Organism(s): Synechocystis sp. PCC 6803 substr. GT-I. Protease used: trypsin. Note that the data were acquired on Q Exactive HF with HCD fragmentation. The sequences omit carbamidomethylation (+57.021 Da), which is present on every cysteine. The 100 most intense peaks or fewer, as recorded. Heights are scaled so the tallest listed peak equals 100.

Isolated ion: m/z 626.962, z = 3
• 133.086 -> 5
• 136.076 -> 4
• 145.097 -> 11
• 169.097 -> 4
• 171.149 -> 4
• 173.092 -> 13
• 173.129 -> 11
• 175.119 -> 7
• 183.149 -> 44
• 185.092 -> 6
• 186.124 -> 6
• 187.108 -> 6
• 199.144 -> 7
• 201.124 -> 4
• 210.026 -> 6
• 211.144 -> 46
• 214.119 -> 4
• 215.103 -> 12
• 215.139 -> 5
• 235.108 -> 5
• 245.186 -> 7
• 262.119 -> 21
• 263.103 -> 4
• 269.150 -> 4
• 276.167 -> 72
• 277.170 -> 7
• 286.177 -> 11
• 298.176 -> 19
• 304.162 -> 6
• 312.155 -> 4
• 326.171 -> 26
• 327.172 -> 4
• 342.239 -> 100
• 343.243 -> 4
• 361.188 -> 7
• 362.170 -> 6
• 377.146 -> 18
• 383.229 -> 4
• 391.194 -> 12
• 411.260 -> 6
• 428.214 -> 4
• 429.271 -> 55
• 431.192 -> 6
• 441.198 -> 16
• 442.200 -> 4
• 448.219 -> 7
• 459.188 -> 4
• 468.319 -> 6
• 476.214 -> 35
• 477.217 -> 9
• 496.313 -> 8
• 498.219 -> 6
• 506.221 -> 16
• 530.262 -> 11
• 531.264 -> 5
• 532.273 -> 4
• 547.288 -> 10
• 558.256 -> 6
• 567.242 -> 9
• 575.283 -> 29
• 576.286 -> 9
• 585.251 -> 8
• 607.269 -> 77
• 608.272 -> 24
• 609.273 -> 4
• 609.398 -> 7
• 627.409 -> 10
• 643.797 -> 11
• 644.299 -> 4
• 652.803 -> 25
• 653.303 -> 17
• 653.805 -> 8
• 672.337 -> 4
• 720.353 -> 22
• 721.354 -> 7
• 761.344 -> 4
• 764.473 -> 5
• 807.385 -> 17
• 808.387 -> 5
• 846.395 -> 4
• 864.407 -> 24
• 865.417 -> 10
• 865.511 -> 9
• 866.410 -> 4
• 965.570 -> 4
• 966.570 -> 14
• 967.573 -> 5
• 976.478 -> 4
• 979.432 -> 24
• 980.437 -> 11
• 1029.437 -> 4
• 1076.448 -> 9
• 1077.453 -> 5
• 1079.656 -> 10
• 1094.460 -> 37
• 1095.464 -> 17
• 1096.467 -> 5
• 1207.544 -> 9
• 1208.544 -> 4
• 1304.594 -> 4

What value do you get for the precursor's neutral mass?
1877.864 Da, the result of (m/z minus 1.00728) times 3.

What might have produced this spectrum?
VDFNVPLDN(deam)GSITDDTR (99%)

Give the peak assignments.
173.13 = internal-SI-CO | 175.12 = y1 | 183.15 = internal-PL-CO | 186.12 = internal-NV-CO | 187.11 = a2 | 201.12 = internal-SI | 211.14 = internal-PL | 214.12 = internal-NV | 215.10 = b2 | 215.14 = internal-IT | 235.11 = internal-DF-CO | 262.12 = internal-FN | 263.10 = internal-DF | 276.17 = y2 | 277.17 = y2+i | 326.17 = internal-PLD | 327.17 = internal-PLD+i | 361.19 = internal-FNV | 362.17 = b3 | 377.15 = internal-DFN | 391.19 = y3 | 441.20 = internal-PLDN(deam) | 442.20 = internal-PLDN(deam)+i | 448.22 = a4 | 459.19 = b4-NH3 | 476.21 = b4 | 477.22 = b4+i | 498.22 = internal-PLDN(deam)G | 506.22 = y4 | 547.29 = a5 | 558.26 = b5-NH3 | 575.28 = b5 | 576.29 = b5+i | 585.25 = internal-PLDN(deam)GS | 607.27 = y5 | 608.27 = y5+i | 609.27 = y5+2i | 643.80 = y12-H2O(2+) | 644.30 = y12-H2O(2+)+i | 652.80 = y12(2+) | 653.30 = y12(2+)+i | 653.81 = y12(2+)+2i | 672.34 = b6 | 720.35 = y6 | 721.35 = y6+i | 807.39 = y7 | 808.39 = y7+i | 846.40 = y8-H2O | 864.41 = y8 | 865.42 = y8+i | 979.43 = y9 | 980.44 = y9+i | 1076.45 = y10-H2O | 1077.45 = y10-H2O+i | 1094.46 = y10 | 1095.46 = y10+i | 1096.47 = y10+2i | 1207.54 = y11 | 1208.54 = y11+i | 1304.59 = y12

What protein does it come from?
Phosphoglycerate kinase (pgk, P74421), residues 24 to 40.

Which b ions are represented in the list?
b2, b3, b4, b5 and b6.